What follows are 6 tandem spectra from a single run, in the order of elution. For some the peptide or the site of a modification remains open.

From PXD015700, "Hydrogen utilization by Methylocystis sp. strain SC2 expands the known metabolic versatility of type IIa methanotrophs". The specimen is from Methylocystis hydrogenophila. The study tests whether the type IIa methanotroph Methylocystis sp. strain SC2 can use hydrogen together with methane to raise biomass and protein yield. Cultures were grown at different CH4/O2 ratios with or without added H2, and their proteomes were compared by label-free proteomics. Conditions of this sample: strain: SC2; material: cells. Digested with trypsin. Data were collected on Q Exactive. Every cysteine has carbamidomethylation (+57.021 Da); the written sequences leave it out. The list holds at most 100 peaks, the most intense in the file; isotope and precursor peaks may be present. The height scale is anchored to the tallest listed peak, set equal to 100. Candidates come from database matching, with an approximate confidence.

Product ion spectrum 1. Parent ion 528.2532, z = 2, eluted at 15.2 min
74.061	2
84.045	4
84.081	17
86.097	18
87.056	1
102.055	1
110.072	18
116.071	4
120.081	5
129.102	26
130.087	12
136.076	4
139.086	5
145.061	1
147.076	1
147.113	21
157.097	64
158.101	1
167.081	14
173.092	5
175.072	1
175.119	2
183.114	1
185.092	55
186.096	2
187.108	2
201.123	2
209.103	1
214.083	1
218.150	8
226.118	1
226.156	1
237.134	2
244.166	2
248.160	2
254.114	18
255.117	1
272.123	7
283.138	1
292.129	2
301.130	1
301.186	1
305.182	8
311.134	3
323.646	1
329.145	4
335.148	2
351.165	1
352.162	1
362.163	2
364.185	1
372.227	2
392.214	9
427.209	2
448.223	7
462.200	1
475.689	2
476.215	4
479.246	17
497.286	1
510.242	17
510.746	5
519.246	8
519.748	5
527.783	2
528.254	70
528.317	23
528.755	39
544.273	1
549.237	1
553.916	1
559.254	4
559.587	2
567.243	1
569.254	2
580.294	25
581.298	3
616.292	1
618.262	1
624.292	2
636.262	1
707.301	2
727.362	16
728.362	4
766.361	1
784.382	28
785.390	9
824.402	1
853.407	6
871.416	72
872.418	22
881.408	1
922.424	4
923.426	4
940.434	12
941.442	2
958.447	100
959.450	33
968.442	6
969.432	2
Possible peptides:
1. PSSGFTSSTGK: confident, 99%
Modifications: none
Formula: C44H70N12O18
Precursor error: -1.2 ppm
Bond coverage: 9 of 10
From protein: Formaldehyde-activating enzyme (fae, A0ABX6EJI5)
Neutral mass: 1054.492 Da
Order taken from the database: T9-G10
Interpreted peaks: 958.447 -> y_10, 871.416 -> y_9, 528.254 -> precursor(2+), 157.097 -> a_2, 185.092 -> b_2, 528.755 -> precursor(2+) iso1, 959.450 -> y_10 iso1, 784.382 -> y_8, 129.102 -> y_1-18, 580.294 -> y_6, 872.418 -> y_9 iso1, 147.113 -> y_1, 254.114 -> b_3-18, 84.081 -> imm K-17, 479.246 -> y_5, 727.362 -> y_7, 167.081 -> b_2-18, 940.434 -> y_10-18, 130.087 -> y_1-17, 392.214 -> y_4, 785.390 -> y_8 iso1, 519.246 -> precursor-18(2+), 305.182 -> y_3, 272.123 -> b_3, 853.407 -> y_9-18, 120.081 -> imm F, 519.748 -> precursor-18(2+) iso1, 559.254 -> b_6-18, 329.145 -> b_4, 476.215 -> b_5, 728.362 -> y_7 iso1, 311.134 -> b_4-18, 581.298 -> y_6 iso1, 427.209 -> y_9-18(2+), 941.442 -> y_10-18 iso1, 74.061 -> imm T, 187.108 -> y_2-17, 186.096 -> b_2 iso1, 292.129 -> int. SGF, 145.061 -> int. SG, 158.101 -> a_2 iso1, 147.076 -> int. SS-28, 175.072 -> int. SS, 364.185 -> y_7(2+), 255.117 -> b_3-18 iso1

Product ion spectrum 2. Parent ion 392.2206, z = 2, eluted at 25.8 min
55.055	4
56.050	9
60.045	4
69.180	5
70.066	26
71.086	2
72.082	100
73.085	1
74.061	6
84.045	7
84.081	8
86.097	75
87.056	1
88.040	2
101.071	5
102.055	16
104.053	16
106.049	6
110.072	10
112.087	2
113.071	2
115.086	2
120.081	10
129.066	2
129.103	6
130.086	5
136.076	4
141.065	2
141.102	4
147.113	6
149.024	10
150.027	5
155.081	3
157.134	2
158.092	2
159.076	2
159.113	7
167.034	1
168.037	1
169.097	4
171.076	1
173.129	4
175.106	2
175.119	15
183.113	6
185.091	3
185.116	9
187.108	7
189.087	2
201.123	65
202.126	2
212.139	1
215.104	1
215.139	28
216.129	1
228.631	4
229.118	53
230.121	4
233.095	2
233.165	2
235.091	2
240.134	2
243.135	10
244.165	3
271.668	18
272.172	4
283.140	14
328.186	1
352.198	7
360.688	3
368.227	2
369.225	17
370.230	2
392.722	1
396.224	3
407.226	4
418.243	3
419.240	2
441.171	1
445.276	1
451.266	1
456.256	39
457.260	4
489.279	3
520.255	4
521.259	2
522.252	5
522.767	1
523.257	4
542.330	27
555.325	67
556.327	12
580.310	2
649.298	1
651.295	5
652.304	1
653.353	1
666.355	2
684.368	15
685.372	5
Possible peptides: unidentified
Neutral mass: 782.427 Da

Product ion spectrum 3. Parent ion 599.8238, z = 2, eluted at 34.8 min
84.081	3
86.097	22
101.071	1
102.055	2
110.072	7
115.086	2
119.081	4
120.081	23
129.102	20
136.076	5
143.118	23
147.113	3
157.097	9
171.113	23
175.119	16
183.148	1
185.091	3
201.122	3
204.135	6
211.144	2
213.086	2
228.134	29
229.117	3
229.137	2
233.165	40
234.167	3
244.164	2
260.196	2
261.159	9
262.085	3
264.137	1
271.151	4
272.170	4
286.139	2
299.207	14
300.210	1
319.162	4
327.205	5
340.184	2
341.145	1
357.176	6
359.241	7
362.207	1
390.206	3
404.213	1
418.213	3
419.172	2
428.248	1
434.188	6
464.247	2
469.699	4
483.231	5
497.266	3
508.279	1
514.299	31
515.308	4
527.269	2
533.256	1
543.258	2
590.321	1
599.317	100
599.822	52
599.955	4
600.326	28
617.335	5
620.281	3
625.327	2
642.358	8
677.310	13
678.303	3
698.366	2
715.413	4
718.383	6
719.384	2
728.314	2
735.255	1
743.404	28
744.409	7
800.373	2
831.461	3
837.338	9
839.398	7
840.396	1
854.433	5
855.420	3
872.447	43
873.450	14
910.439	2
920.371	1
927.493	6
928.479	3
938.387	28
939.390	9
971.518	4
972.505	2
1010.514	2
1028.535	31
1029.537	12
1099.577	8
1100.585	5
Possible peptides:
1. GGRPDLAGDALR isolated at M+1: tentative, 45%
Neutral mass: 1197.633 Da (M+1 peak)
Interpreted peaks: 599.317 -> precursor(2+), 599.822 -> precursor(2+) iso1, 600.326 -> precursor(2+) iso2, 86.097 -> imm L/I, 175.119 -> y_1, 839.398 -> b_9, 359.241 -> y_3, 927.493 -> y_9, 483.231 -> b_5, 715.413 -> y_7, 271.151 -> b_3, 910.439 -> b_10, 464.247 -> y_9(2+), 590.321 -> precursor-18(2+), 840.396 -> b_9 iso1

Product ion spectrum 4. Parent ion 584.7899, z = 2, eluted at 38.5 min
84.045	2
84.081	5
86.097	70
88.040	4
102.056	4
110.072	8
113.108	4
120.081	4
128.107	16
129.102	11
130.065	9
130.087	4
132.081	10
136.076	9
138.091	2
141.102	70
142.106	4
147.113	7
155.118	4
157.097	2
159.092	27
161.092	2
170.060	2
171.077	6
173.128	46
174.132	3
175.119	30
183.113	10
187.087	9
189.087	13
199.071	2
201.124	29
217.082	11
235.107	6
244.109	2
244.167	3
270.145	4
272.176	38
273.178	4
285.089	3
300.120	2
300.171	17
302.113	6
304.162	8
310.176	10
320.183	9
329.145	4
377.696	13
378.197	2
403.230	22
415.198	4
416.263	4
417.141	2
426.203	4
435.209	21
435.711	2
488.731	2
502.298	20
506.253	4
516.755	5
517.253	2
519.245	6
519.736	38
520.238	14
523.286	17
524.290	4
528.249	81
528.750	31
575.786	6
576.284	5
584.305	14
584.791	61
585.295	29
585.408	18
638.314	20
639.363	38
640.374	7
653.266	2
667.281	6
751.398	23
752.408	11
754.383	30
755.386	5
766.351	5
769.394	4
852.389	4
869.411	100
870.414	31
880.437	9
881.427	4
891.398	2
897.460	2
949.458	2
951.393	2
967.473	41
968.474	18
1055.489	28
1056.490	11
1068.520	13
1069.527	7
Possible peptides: unknown
Neutral mass: 1167.565 Da

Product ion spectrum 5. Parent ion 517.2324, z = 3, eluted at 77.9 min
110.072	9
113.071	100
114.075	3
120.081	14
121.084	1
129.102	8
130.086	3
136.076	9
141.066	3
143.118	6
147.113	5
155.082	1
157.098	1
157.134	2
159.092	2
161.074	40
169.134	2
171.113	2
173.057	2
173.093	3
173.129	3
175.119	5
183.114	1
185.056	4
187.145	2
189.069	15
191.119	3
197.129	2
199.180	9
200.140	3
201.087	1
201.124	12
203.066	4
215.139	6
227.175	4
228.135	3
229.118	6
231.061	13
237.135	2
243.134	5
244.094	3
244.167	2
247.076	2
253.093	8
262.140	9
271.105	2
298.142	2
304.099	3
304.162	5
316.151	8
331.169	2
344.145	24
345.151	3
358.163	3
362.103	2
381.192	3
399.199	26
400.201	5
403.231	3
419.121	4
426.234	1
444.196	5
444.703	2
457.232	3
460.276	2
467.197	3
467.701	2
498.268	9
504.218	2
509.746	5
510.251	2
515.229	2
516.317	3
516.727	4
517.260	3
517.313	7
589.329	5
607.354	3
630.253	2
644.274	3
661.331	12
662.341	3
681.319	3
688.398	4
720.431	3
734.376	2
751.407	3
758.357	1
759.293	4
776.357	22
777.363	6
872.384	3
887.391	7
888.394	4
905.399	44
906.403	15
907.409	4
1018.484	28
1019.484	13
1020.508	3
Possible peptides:
1. GMDDIIEDYVHDK: confident, 99%
Modifications: none
Formula: C66H100N16O25S
Precursor error: -0.8 ppm
Bond coverage: 11 of 12
From protein: Succinate dehydrogenase hydrophobic membrane anchor subunit (sdhD, A0ABX6EGN9)
Neutral mass: 1548.675 Da
Order taken from the database: G1-M2
Interpreted peaks: 905.399 -> y_7, 161.074 -> a_2, 1018.484 -> y_8, 399.199 -> y_3, 344.145 -> int. DDI, 776.357 -> y_6, 189.069 -> b_2, 906.403 -> y_7 iso1, 1019.484 -> y_8 iso1, 231.061 -> int. DD, 661.331 -> y_5, 201.124 -> int. DI-28, 110.072 -> imm H, 136.076 -> imm Y, 498.268 -> y_4, 199.180 -> int. II-28, 262.140 -> y_2, 129.102 -> y_1-18, 253.093 -> int. HD, 887.391 -> y_7-18, 215.139 -> int. IE-28, 777.363 -> y_6 iso1, 229.118 -> int. DI, 400.201 -> int. YVH, 509.746 -> y_8(2+), 243.134 -> int. IE, 147.113 -> y_1, 444.196 -> y_7-18(2+), 907.409 -> y_7 iso2, 419.121 -> b_4, 227.175 -> int. II, 888.394 -> y_7-18 iso1, 203.066 -> int. DD-28, 358.163 -> int. IED, 457.232 -> int. DDII, 304.099 -> b_3, 130.086 -> y_1-17, 681.319 -> y_11(2+), 381.192 -> y_3-18, 345.151 -> int. DDI iso1, 247.076 -> int. MD, 515.229 -> int. DYVH, 510.251 -> y_8(2+) iso1, 362.103 -> int. MDD, 331.169 -> y_5(2+), 237.135 -> int. VH

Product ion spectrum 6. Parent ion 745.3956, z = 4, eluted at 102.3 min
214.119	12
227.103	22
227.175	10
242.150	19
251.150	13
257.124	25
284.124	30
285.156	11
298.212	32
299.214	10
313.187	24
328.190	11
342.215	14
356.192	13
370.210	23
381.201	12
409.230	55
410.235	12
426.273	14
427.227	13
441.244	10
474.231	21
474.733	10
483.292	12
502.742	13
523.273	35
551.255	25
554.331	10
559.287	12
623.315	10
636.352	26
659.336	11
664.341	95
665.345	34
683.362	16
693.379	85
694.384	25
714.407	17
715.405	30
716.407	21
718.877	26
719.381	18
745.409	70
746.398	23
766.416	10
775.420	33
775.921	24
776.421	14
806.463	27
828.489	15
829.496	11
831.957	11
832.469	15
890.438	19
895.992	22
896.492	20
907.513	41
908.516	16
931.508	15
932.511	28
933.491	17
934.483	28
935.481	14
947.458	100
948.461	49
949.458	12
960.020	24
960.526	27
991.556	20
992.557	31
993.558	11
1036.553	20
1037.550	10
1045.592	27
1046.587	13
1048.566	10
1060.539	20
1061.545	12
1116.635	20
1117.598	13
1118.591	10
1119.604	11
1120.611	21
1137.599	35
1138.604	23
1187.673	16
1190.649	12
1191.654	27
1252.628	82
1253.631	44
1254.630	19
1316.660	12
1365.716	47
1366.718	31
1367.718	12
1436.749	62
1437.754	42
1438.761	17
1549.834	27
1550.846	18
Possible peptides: unassigned
Neutral mass: 2977.553 Da